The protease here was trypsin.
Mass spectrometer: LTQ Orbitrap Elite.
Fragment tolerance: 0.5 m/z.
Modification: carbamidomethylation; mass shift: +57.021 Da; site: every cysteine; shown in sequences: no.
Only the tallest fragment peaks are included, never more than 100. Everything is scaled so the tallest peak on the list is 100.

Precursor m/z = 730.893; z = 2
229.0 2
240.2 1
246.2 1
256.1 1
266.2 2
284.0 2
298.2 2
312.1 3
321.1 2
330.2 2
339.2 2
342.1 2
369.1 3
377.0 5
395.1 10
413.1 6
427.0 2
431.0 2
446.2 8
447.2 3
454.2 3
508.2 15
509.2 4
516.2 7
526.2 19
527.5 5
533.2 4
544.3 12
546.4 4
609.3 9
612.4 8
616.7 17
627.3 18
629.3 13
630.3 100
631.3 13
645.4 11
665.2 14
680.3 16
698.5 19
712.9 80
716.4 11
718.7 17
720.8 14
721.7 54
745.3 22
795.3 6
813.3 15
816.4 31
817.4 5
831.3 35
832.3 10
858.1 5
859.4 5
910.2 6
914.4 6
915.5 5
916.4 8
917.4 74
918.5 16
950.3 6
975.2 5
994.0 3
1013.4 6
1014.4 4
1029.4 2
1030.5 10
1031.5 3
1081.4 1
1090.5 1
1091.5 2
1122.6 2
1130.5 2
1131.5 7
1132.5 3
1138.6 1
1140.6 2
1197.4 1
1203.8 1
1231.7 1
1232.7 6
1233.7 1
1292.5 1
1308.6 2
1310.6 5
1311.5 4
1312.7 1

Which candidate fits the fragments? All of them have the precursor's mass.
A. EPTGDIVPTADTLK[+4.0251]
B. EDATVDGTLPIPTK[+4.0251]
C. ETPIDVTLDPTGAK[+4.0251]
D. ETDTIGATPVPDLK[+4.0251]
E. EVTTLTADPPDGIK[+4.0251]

E, EVTTLTADPPDGIK[+4.0251]. Match counts for b and y ions: 3 for A, 4 for B, 2 for C, 5 for D and 21 for E.

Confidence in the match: 0.99
Fragment assignments: 321.1 = y3, 533.2 = y5, 630.3 = y6, 745.3 = y7, 816.4 = y8, 917.4 = y9, 1030.5 = y10, 1131.5 = y11, 1232.7 = y12, 616.7 = y12^2, 330.2 = b3, 431.0 = b4, 544.3 = b5, 645.4 = b6, 716.4 = b7, 831.3 = b8, 1310.6 = b13, 612.4 = y6-18, 312.1 = b3-18, 413.1 = b4-18, 526.2 = b5-18, 627.3 = b6-18, 698.5 = b7-18, 813.3 = b8-18, 721.7 = p-18^2, 631.3 = y6 M+1, 817.4 = y8 M+1, 832.3 = b8 M+1, 918.5 = y9 M+1, 1031.5 = y10 M+1, 1132.5 = y11 M+1, 1233.7 = y12 M+1, 1311.5 = b13 M+1